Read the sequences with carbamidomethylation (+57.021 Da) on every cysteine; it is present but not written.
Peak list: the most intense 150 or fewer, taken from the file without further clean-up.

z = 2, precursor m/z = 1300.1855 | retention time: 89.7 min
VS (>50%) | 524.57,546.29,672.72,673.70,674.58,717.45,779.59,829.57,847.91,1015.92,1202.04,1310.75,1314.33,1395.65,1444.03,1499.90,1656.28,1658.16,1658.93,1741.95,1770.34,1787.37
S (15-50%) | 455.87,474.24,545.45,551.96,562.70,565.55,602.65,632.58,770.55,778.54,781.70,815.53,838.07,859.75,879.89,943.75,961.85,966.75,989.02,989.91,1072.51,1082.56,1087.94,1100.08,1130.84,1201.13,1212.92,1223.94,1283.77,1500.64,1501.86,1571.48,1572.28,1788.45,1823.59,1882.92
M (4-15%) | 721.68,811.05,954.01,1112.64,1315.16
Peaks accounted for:
545.45  y5
673.70  y6 +K
859.75  y8 +AD
1087.94  y10 +VE
1201.13  y11 +L
1499.90  y14 +GEI
1658.16  y16 +SA
829.57  y16^2
1787.37  y17 +E
1082.56  b9-H2O
1788.45  y17 13C
First choice: LYEFFLESAGEILVEADKLGISR
Confidence: firm, 99%
Close rivals: none
Modifications: none; Elemental formula: C120H187N27O37; Monoisotopic mass: 2598.3581 Da; Error: -0.6 ppm; Matched intensity: 21%; Cleavages seen: 8 of 22; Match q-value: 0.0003; Measured neutral mass: 2598.356 Da; Order taken from the database: L1-L6, S8-A9, G10-I12, V14-E15, A16-D17, L19-R23

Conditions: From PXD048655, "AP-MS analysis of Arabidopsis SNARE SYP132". The sample was obtained from Arabidopsis thaliana. Digestion protease: trypsin. Instrument = LTQ Orbitrap Elite; fragmentation = CID. Low-resolution MS/MS; allow 0.5 m/z on fragment masses.